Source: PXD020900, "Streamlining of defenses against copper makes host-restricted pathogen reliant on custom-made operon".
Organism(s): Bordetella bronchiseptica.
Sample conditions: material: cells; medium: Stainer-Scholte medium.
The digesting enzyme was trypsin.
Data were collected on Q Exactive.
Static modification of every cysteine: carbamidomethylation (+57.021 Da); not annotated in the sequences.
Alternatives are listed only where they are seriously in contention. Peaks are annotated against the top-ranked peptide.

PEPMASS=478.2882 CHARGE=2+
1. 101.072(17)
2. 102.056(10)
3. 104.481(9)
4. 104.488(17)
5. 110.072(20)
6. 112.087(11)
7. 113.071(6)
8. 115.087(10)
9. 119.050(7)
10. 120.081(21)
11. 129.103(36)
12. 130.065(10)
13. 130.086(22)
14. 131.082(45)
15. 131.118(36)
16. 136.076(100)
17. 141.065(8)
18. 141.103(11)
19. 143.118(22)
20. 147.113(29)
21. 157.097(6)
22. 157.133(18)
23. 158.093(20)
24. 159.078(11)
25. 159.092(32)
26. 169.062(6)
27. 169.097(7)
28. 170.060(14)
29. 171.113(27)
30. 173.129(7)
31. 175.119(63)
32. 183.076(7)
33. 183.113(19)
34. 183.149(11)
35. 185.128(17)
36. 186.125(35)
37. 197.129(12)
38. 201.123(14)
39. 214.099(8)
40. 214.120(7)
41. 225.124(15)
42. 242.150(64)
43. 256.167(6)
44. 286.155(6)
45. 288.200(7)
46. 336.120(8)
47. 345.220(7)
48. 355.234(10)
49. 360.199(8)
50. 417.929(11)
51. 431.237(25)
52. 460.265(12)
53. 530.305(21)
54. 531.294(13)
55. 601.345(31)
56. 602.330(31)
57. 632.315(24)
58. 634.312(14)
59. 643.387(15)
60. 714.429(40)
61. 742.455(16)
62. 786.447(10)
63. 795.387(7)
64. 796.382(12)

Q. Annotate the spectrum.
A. 175.12 = y1 +R, 360.20 = y4 +AGG, 431.24 = y5 +A, 530.31 = y6 +V, 601.35 = y7 +A, 714.43 = y8 +L, 242.15 = b2 +LQ, 355.23 = b3 +L, 158.09 = y1-NH3, 225.12 = b2-NH3, 101.07 = Imm-Q, 112.09 = Imm-R-NH3

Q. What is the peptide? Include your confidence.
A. LQLAVAAGGR
Match confidence: near certain, 99%
Alternative assignments: n/a

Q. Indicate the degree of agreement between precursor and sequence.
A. Taking 478.2878 as the calculated m/z, the error equals +0.8 ppm.

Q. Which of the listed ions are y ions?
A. y1, y4, y5, y6, y7 and y8.

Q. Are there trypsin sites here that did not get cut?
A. No site was missed.

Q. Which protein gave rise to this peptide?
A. Biotin carboxylase (accC, A0A0H3LT99), residues 312 to 321.